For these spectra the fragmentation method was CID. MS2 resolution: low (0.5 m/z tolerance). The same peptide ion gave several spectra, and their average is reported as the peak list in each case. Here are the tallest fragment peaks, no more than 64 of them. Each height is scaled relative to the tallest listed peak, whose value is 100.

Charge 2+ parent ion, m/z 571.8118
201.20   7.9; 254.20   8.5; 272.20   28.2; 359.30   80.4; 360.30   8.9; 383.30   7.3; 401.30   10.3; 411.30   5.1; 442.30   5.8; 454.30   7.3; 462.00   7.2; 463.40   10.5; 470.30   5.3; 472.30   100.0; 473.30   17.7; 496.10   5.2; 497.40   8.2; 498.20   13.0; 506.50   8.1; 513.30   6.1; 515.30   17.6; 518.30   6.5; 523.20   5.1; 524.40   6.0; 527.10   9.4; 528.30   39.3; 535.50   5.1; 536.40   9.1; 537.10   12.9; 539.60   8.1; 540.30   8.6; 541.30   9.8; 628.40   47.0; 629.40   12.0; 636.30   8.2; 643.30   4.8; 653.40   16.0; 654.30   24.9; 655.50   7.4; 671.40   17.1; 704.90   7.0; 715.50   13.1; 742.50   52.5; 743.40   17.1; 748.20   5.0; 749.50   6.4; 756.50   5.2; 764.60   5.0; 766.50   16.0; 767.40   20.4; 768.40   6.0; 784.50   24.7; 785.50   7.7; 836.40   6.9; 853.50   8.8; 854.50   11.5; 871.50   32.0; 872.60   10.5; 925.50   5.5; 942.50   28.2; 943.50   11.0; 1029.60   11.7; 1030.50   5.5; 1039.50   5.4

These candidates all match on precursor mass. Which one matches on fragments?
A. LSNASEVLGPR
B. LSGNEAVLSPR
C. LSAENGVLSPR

The answer is C.

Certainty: confident, 99%
Peak annotations: 359.30: y3+ | 472.30: y4+ | 628.40: y6+ | 742.50: y7+ | 871.50: y8+ | 942.50: y9+ | 1029.60: y10+ | 201.20: b2+ | 401.30: b4+ | 515.30: b5+ | 671.40: b7+ | 784.50: b8+ | 454.30: y4-H2O+ | 925.50: y9-NH3+ | 506.50: y10-H2O++ | 383.30: b4-H2O+ | 498.20: b5-NH3+ | 653.40: b7-H2O+ | 654.30: b7-NH3+ | 766.50: b8-H2O+ | 767.40: b8-NH3+ | 643.30: a7+ | 756.50: a8+ | 254.20: b3-H2O+ or y2-H2O+ | 272.20: y2+ or b3+ | 853.50: b9-H2O+ or y8-H2O+ | 854.50: b9-NH3+ or y8-NH3+ | 360.30: y3+ 13C | 473.30: y4+ 13C | 629.40: y6+ 13C | 743.40: y7+ 13C | 768.40: b8-NH3+ 13C | 785.50: b8+ 13C | 872.60: y8+ 13C | 943.50: y9+ 13C | 1030.50: y10+ 13C